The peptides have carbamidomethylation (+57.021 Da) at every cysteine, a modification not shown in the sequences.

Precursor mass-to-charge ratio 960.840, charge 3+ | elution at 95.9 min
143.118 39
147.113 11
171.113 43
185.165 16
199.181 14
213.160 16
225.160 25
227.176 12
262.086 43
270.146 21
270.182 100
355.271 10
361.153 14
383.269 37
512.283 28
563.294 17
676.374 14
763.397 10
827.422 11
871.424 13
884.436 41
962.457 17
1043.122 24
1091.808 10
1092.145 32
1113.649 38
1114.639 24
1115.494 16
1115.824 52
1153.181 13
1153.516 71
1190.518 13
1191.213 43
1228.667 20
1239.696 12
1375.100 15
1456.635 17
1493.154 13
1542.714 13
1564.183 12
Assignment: LYVELHRGEELGGAQDPVQLLSGFPR, probability 60%
Observed mass: 2879.498 Da
Peak annotations:
m/z 563.294: y5
m/z 676.374: y6
m/z 884.436: b16++
m/z 1113.649: y10
m/z 1228.667: y11

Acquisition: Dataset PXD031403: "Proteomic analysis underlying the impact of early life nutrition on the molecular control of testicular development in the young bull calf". Sample origin: Bos taurus. Recorded for this sample: material: testes parenchyma. Peptides were generated by digestion with trypsin. The measurements used Q Exactive as the mass spectrometer and HCD for fragmentation.